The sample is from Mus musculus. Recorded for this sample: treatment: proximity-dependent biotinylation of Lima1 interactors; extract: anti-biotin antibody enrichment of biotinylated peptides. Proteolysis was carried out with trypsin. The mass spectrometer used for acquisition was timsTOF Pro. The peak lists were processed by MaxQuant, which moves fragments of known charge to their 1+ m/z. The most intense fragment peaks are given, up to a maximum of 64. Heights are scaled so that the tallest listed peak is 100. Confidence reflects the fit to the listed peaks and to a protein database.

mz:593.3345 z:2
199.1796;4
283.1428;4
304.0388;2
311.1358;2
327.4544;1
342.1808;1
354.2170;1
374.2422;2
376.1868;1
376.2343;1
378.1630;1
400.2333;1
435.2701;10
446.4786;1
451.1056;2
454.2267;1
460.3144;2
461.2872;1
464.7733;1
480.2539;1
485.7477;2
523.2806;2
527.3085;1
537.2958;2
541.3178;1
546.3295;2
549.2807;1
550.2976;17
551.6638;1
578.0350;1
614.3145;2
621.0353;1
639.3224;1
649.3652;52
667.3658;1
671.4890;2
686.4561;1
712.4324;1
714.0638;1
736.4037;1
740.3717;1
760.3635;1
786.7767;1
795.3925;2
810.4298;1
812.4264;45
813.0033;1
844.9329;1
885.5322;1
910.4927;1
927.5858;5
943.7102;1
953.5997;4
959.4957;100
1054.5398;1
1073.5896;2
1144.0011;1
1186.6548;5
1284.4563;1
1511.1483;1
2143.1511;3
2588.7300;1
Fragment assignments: none
Proposed sequence: unidentified
Observed mass: 1184.654 Da